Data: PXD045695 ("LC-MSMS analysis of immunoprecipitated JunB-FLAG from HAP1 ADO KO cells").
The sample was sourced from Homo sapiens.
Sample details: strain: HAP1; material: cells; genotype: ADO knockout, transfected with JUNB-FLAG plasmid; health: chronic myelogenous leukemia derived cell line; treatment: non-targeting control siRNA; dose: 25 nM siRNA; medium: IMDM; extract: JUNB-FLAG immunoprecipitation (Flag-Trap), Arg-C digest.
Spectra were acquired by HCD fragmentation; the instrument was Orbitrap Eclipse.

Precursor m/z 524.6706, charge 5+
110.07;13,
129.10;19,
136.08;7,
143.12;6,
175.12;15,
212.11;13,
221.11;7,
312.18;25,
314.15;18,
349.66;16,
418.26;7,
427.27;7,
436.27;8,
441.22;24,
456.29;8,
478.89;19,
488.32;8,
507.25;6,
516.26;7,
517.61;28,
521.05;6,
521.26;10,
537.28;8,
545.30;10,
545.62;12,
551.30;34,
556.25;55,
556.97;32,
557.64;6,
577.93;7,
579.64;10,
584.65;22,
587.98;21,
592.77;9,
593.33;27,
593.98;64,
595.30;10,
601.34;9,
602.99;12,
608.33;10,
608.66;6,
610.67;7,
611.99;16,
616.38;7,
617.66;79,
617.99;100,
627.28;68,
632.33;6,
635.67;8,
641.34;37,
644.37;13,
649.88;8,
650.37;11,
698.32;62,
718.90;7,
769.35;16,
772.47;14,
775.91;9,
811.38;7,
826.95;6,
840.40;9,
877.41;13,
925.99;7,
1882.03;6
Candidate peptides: {"RISVTSKVQADIHDTQAAAADEHR": "99%"}
Mods: none
Formula: C108H179N37O39
Calculated monoisotopic mass: 2618.3161 Da
Intensity explained: 72%
Cleavages seen: 17 of 23
Order taken from the database: R1-V4, T5-S6, Q9-D11
Explained peaks:
110.07  immonium H
175.12  y1
212.11  y3-H2O(2+)
221.11  y3(2+)
312.18  y2
314.15  y5(2+)
349.66  y6(2+)
427.27  b8-H2O(2+)
436.27  b8(2+)
441.22  y3
456.29  b4
478.89  y13(3+)
517.61  b14(3+)
521.26  prec-NH3(5+)
551.30  b15(3+)
556.25  y4
592.77  y11(2+)
593.33  b11(2+)
593.98  b16(3+)
616.38  a6
617.66  b17(3+)
617.99  b17(3+) M+1
627.28  y5
641.34  b18(3+)
644.37  b6
649.88  b12(2+)
698.32  y6
769.35  y7
772.47  b7
775.91  b14(2+)
840.40  y8
925.99  b17(2+)